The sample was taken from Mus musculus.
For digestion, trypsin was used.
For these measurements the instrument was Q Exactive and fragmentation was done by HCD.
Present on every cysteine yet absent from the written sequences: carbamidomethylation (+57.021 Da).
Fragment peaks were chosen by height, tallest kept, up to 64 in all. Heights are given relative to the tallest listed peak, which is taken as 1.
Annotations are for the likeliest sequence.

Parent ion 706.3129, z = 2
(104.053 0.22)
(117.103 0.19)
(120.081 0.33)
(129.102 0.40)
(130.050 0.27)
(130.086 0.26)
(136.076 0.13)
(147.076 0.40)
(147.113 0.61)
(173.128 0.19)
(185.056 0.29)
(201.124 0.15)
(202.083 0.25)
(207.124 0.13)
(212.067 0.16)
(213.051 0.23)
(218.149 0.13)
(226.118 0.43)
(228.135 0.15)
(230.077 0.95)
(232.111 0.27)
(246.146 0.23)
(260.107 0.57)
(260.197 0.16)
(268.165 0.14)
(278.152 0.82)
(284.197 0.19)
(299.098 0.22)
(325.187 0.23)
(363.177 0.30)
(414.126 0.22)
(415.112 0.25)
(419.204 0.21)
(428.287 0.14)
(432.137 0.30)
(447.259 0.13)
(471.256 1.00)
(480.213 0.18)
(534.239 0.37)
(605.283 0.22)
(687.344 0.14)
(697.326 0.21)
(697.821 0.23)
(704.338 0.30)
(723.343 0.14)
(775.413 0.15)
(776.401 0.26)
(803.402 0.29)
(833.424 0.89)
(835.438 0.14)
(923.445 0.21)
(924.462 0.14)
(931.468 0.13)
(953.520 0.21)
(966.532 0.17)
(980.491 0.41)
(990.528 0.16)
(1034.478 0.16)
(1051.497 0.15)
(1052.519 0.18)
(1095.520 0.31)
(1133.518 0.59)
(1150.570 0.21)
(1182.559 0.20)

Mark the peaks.
471.256 is y4, 230.077 is b2, 833.424 is y8, 226.118 is int(GAP), 980.491 is y9, 147.076 is y1, 120.081 is imm F, 1095.520 is y10, 432.137 is b4, 363.177 is int(HPQ), 130.050 is y1-NH3, 776.401 is y7, 202.083 is a2, 415.112 is b4-NH3, 325.187 is int(PQV), 246.146 is y2, 213.051 is b2-NH3, 299.098 is b3-H2O, 414.126 is b4-H2O, 1182.559 is y11, 212.067 is b2-H2O, 228.135 is y2-H2O

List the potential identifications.
DNSDFGAPHPQVQ
Confidence: firm

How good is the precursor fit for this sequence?
The theoretical value, m/z 706.3155, yields a relative error of -3.7 ppm.

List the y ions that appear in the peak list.
y1, y2, y4, y7, y8, y9, y10 and y11.